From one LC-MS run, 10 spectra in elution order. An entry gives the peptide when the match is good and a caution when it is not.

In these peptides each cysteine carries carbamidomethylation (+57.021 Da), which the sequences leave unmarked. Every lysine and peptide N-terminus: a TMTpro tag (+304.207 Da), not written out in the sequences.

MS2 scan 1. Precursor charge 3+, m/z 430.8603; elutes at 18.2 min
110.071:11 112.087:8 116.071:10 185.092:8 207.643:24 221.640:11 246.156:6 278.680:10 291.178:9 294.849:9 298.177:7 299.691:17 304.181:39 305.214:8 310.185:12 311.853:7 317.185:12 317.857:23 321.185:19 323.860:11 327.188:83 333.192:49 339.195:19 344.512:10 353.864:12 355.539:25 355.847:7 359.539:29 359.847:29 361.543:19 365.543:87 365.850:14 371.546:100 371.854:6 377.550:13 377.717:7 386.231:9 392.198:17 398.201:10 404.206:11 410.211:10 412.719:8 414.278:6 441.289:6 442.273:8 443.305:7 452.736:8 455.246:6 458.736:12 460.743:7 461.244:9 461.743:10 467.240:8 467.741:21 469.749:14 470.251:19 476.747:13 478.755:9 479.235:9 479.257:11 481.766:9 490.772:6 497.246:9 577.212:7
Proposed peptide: HRSS[Phospho]RS[Phospho]P
Conf.: about even, 60%
Next best: HRS[Phospho]SRS[Phospho]P (less likely, 30%); other (less likely, 10%)
Too few site-determining ions to place the modification firmly.
Interpreted peaks (top candidate): 116.071: y1 +P | 442.273: b1 +H | 221.640: b1²⁺ | 299.691: b2²⁺ +R | 185.092: y2-H3PO4 | 291.178: b2-NH3²⁺ | 377.717: b4-H3PO4²⁺ | 414.278: a1 | 398.201: precursor-H3PO4³⁺ | 110.071: imm(H) | 112.087: imm(R-NH3) | 305.214: intact tag

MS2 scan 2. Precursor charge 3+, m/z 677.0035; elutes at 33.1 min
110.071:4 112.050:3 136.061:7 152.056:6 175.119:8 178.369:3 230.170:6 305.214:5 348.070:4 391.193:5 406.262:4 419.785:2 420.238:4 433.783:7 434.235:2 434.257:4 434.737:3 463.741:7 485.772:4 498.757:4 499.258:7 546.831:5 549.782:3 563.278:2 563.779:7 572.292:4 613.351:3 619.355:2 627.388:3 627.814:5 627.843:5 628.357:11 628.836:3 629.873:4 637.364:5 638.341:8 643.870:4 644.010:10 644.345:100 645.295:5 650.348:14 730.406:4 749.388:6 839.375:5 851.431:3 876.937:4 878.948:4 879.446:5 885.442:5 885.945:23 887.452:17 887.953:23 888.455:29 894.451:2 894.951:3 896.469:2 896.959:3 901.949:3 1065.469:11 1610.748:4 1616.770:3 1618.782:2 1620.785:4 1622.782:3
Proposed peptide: EKPEGHGQS[Phospho]SER
Conf.: highly likely, 95%
Next best: n/a
Interpreted peaks: 175.119: y1 +R | 391.193: y3 +SE | 434.257: b1 +E | 433.783: b2²⁺ +K | 546.831: b4²⁺ +PE | 643.870: b6²⁺ +GH | 645.295: y6-H3PO4 | 839.375: y8-H3PO4 | 1065.469: y10-H3PO4 | 749.388: y11-H3PO4²⁺ | 406.262: a1 | 644.345: precursor-H3PO4³⁺ | 110.071: imm(H) | 305.214: intact tag

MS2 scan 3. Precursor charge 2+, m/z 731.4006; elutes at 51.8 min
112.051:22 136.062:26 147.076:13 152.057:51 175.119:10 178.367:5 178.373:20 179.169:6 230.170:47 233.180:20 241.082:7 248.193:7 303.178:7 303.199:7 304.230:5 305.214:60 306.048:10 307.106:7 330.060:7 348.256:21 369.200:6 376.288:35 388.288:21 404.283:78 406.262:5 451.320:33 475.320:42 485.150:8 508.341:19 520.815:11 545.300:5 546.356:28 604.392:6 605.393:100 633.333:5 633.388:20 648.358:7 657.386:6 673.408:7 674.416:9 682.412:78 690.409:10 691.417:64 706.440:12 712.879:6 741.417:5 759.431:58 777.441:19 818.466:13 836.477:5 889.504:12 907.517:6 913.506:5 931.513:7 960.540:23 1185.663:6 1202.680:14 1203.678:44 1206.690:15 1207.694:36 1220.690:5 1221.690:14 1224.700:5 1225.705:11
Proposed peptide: VAASGS[Phospho]PGK
Conf.: almost certain, 99%
Next best: n/a
Interpreted peaks: 451.320: y1 +K | 508.341: y2 +G | 605.393: y3 +P | 404.283: b1 +V | 475.320: b2 +A | 546.356: b3 +A | 633.388: b4 +S | 690.409: b5 +G | 674.416: y4-H3PO4 | 818.466: y6-H3PO4 | 889.504: y7-H3PO4 | 960.540: y8-H3PO4 | 759.431: b6-H3PO4 | 913.506: b8-H3PO4 | 376.288: a1 | 682.412: precursor-H3PO4²⁺ | 305.214: intact tag

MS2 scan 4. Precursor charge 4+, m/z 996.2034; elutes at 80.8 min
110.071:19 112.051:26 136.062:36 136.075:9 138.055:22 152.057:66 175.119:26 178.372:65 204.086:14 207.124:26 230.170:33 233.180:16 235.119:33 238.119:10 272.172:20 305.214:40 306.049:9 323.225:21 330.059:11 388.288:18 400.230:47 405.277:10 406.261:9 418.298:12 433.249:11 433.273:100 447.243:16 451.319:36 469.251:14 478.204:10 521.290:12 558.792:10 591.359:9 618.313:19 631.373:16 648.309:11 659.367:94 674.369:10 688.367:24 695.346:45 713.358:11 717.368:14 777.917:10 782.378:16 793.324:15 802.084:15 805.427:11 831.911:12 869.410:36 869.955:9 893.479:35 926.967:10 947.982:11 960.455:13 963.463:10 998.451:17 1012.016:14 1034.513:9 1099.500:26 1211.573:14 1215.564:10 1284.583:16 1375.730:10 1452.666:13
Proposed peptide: QPEPHPGSLQPHQDLGLES[Phospho]PAGQTESSPES[Phospho]PQR
Conf.: almost certain, 98%
Next best: n/a
Interpreted peaks: 175.119: y1 +R | 400.230: y3 +PQ | 793.324: y6 +PES[Phospho] | 433.273: b1 +Q | 659.367: b3 +PE | 893.479: b5 +PH | 447.243: b5²⁺ | 1375.730: b10 | 688.367: b10²⁺ | 805.427: b12²⁺ +PH | 926.967: b14²⁺ +QD | 618.313: b14³⁺ | 1012.016: b16²⁺ +LG | 469.251: y4-H3PO4 | 695.346: y6-H3PO4 | 782.378: y7-H3PO4 | 869.410: y8-H3PO4 | 998.451: y9-H3PO4 | 1099.500: y10-H3PO4 | 1284.583: y12-H3PO4 | 1452.666: y14-H3PO4 | 558.792: b8-H2O²⁺ | 405.277: a1 | 631.373: a3 | 207.124: internal PH-CO | 235.119: internal PH | 478.204: internal PHQD | 648.309: internal PHQDLG | 110.071: imm(H) | 305.214: intact tag

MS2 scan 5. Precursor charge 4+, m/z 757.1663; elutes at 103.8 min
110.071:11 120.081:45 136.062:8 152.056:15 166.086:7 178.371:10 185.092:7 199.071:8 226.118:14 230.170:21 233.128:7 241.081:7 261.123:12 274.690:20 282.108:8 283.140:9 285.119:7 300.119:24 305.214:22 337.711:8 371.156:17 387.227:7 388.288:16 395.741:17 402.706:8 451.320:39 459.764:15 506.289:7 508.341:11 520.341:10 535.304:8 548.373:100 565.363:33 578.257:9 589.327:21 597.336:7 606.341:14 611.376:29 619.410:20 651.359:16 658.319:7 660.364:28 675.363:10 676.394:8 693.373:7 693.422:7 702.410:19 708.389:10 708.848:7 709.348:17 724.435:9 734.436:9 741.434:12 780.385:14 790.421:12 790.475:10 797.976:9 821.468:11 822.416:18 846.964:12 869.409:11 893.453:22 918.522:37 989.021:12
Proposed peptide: SNT[Phospho]ISKPYISNTLPSDAPK
Conf.: highly likely, 85%
Next best: S[Phospho]NTISKPYISNTLPSDAPK (less likely, 10%); SNTIS[Phospho]KPYISNTLPSDAPK (less likely, 5%)
Too few site-determining ions to place the modification firmly.
Interpreted peaks (top candidate): 451.320: y1 +K | 548.373: y2 +P | 274.690: y2²⁺ | 619.410: y3 +A | 734.436: y4 +D | 821.468: y5 +S | 918.522: y6 +P | 459.764: y6²⁺ | 506.289: b2 +SN | 660.364: b6²⁺ | 790.421: b8²⁺ +PY | 846.964: b9²⁺ +I | 589.327: b3-H3PO4 | 702.410: b4-H3PO4 | 869.409: b5-H2O | 611.376: b6-H3PO4²⁺ | 651.359: b6-H2O²⁺ | 741.434: b8-H3PO4²⁺ | 797.976: b9-H3PO4²⁺ | 989.021: b12-H2O²⁺ | 185.092: internal PS | 233.128: internal PY-CO | 261.123: internal PY | 282.108: internal PSD-H2O | 300.119: internal PSD | 371.156: internal PSDA | 520.341: internal SK | 693.422: internal KPY | 305.214: intact tag

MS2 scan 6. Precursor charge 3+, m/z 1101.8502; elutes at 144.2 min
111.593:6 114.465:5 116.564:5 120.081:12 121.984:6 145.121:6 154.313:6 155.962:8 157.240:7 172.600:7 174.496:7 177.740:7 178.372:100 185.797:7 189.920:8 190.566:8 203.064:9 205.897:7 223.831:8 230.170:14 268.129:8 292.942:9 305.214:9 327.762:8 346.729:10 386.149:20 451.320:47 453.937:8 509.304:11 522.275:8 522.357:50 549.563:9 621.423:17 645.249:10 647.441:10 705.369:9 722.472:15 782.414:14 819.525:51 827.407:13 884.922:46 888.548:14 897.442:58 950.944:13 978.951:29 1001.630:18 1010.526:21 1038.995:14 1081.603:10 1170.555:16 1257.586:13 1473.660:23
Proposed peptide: GFWSDICSTDSPCQMQLS[Phospho]PTVAK
Conf.: almost certain, 99%
Next best: n/a
Interpreted peaks: 451.320: y1 +K | 522.357: y2 +A | 621.423: y3 +V | 722.472: y4 +T | 819.525: y5 +P | 509.304: b2 +GF | 782.414: b4 +WS | 897.442: b5 +D | 1010.526: b6 +I | 1170.555: b7 +C | 1257.586: b8 +S | 1473.660: b10 +TD | 888.548: y6-H3PO4 | 1001.630: y7-H3PO4 | 1081.603: y7-H2O | 386.149: internal PCQ | 645.249: internal PCQMQ | 120.081: imm(F) | 305.214: intact tag

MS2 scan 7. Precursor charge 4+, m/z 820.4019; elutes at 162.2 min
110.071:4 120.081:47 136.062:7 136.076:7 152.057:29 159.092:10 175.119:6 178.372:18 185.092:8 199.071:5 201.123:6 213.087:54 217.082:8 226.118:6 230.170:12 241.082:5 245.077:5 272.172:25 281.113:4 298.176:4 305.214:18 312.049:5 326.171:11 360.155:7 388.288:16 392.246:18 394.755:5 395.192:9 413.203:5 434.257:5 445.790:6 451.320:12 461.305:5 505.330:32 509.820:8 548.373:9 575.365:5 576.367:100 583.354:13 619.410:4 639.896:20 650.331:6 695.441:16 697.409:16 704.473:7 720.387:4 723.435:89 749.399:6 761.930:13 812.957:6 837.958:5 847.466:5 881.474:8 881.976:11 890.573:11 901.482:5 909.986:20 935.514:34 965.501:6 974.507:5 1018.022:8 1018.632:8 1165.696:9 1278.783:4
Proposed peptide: SLAFPDLS[Phospho]EGS[Phospho]STEDLFQSVKPR
Conf.: less likely, 30%
Next best: SLAFPDLS[Phospho]EGSS[Phospho]TEDLFQSVKPR (less likely, 20%); SLAFPDLSEGS[Phospho]S[Phospho]TEDLFQSVKPR (less likely, 15%); SLAFPDLS[Phospho]EGSST[Phospho]EDLFQSVKPR (less likely, 10%); other (less likely, 25%)
Too few site-determining ions to place the modification firmly.
Interpreted peaks (top candidate): 175.119: y1 +R | 272.172: y2 +P | 704.473: y3 +K | 890.573: y5 +SV | 445.790: y5²⁺ | 1018.632: y6 +Q | 509.820: y6²⁺ | 1165.696: y7 +F | 583.354: y7²⁺ | 1278.783: y8 +L | 639.896: y8²⁺ | 697.409: y9²⁺ +D | 761.930: y10²⁺ +E | 392.246: b1 +S | 505.330: b2 +L | 576.367: b3 +A | 723.435: b4 +F | 935.514: b6 +PD | 548.373: a3 | 695.441: a4 | 185.092: internal PD-CO | 213.087: internal PD | 217.082: internal ED-CO | 245.077: internal ED | 326.171: internal PDL | 360.155: internal FPD | 619.410: internal SVK | 120.081: imm(F) | 305.214: intact tag

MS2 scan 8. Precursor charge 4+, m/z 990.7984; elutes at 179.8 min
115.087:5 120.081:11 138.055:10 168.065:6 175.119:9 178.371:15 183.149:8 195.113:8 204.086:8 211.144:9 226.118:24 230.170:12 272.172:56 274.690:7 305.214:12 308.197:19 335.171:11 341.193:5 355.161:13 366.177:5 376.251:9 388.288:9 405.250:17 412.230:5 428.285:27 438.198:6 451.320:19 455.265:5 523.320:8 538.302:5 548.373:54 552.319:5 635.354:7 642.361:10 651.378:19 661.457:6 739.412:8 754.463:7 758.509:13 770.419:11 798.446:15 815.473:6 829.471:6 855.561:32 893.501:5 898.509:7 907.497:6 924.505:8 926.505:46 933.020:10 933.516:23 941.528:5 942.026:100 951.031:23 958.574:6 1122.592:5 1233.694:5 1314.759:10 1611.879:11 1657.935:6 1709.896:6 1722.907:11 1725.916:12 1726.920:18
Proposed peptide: AFQFQPPLPPGT[Phospho]PPPLPQGTPPPLFTPPLPK
Conf.: about even, 50%
Next best: AFQFQPPLPPGTPPPLPQGT[Phospho]PPPLFTPPLPK (less likely, 35%); AFQFQPPLPPGTPPPLPQGTPPPLFT[Phospho]PPLPK (less likely, 5%)
Too few site-determining ions to place the modification firmly.
Interpreted peaks (top candidate): 451.320: y1 +K | 548.373: y2 +P | 274.690: y2²⁺ | 661.457: y3 +L | 758.509: y4 +P | 855.561: y5 +P | 428.285: y5²⁺ | 754.463: y11²⁺ | 376.251: b1 +A | 523.320: b2 +F | 651.378: b3 +Q | 798.446: b4 +F | 926.505: b5 +Q | 1233.694: b8 +PPL | 898.509: a5 | 308.197: internal PPL | 405.250: internal PPLP | 455.265: internal PPLF | 552.319: internal PPPLF | 120.081: imm(F) | 305.214: intact tag

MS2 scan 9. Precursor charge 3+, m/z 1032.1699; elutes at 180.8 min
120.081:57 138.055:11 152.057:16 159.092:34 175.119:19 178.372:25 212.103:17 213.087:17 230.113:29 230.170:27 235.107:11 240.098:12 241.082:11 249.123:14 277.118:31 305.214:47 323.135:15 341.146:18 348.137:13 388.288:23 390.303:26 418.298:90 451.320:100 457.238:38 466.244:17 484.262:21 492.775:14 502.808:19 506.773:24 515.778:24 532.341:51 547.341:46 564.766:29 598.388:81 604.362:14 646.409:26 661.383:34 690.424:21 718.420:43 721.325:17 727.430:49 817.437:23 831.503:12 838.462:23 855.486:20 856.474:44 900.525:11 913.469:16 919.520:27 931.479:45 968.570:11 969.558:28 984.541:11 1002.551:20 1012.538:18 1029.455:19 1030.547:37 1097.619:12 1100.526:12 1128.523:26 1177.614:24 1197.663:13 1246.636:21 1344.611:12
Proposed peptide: IEGGS[Phospho]SNVFSMFEQTQIQEFK
Conf.: more likely than not, 65%
Next best: IEGGSS[Phospho]NVFSMFEQTQIQEFK (less likely, 30%)
Too few site-determining ions to place the modification firmly.
Interpreted peaks (top candidate): 451.320: y1 +K | 598.388: y2 +F | 727.430: y3 +E | 855.486: y4 +Q | 968.570: y5 +I | 418.298: b1 +I | 547.341: b2 +E | 604.362: b3 +G | 661.383: b4 +G | 1029.455: b7 +S[Phospho]SN | 1128.523: b8 +V | 838.462: y4-NH3 | 817.437: b6-H3PO4 | 931.479: b7-H3PO4 | 1030.547: b8-H3PO4 | 1177.614: b9-H3PO4 | 1344.611: b10-H2O | 390.303: a1 | 1100.526: a8 | 212.103: internal QT-H2O | 230.113: internal QT | 235.107: internal FS | 249.123: internal FE-CO | 277.118: internal FE | 120.081: imm(F) | 305.214: intact tag

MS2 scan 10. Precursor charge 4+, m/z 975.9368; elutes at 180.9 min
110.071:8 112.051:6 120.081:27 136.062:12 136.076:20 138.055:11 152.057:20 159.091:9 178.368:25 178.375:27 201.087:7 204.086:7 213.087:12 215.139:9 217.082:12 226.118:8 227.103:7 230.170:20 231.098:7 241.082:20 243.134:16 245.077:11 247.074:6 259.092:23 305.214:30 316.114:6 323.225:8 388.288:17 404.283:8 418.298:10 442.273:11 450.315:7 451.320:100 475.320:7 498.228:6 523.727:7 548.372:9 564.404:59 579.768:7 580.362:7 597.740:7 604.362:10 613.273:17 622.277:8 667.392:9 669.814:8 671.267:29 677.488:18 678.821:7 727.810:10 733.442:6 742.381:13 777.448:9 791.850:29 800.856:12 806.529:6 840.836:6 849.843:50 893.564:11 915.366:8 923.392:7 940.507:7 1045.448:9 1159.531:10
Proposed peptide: HADNSS[Phospho]DTEIEDMMAEETLEEMDSELLK
Conf.: about even, 45%
Next best: HADNS[Phospho]SDTEIEDMMAEETLEEMDSELLK (less likely, 30%); HADNSSDT[Phospho]EIEDMMAEETLEEMDSELLK (less likely, 10%)
Too few site-determining ions to place the modification firmly.
Interpreted peaks (top candidate): 451.320: y1 +K | 564.404: y2 +L | 677.488: y3 +L | 806.529: y4 +E | 893.564: y5 +S | 1159.531: y17²⁺ | 442.273: b1 +H | 742.381: b4 +ADN | 671.267: b9²⁺ | 727.810: b10²⁺ +I | 849.843: b12²⁺ +ED | 915.366: b13²⁺ +M | 597.740: b8-H2O²⁺ | 622.277: b9-H3PO4²⁺ | 678.821: b10-H3PO4²⁺ | 800.856: b12-H3PO4²⁺ | 840.836: b12-H2O²⁺ | 110.071: imm(H) | 305.214: intact tag

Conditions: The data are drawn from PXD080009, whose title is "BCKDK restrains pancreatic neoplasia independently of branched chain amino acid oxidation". The sample originates from Mus musculus. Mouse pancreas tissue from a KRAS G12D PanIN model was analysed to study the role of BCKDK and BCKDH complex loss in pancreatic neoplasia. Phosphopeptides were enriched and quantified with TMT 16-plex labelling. Experimental condition: material: pancreas tissue; extract: phosphopeptide enrichment (Fe-NTA). Digestion protease: trypsin. Mass spectrometer: Orbitrap Fusion Lumos. Fragmentation method: HCD.